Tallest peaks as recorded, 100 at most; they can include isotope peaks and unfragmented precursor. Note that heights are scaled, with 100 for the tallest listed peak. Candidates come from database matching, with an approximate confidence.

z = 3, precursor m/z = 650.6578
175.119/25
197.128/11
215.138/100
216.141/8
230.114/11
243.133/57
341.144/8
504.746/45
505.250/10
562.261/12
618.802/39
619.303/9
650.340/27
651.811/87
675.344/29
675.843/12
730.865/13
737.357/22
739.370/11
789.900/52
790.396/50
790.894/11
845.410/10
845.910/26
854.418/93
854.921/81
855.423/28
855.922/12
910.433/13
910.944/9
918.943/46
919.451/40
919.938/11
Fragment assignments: y1 +R at 175.119 | y6 at 737.357 | y8²⁺ +RD at 504.746 | y9²⁺ +D at 562.261 | y10²⁺ +L at 618.802 | y11²⁺ +L at 675.344 | y12²⁺ +Q at 739.370 | y13²⁺ +T at 789.900 | y14²⁺ +E at 854.418 | y15²⁺ +E at 918.943 | b2 +LE at 243.133 | y12-NH3²⁺ at 730.865 | y14-H2O²⁺ at 845.410 | y14-NH3²⁺ at 845.910 | y15-NH3²⁺ at 910.433 | a2 at 215.138 | TQ internal at 230.114 | a2 iso1 at 216.141 | y8²⁺ iso1 at 505.250 | y10²⁺ iso1 at 619.303 | y11²⁺ iso1 at 675.843 | y13²⁺ iso1 at 790.396 | y13²⁺ iso2 at 790.894 | y14²⁺ iso1 at 854.921 | y14²⁺ iso2 at 855.423 | y14²⁺ iso3 at 855.922 | y15²⁺ iso1 at 919.451
Candidate peptides: {"LEETQLLDRDC(cam)TTLSR": 0.99}
Mods: carbamidomethylation on C11
Formula: C79H136N24O31S
Calculated mass: 1948.9524 Da
Error: -0.4 ppm
Bonds covered: 10 of 15
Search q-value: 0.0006
Observed mass: 1948.952 Da
Order not shown by the fragments: R9-D10, C11-S15

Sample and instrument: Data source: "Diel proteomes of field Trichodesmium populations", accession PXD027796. Protease used: trypsin. Mass spectrometer: Q Exactive HF.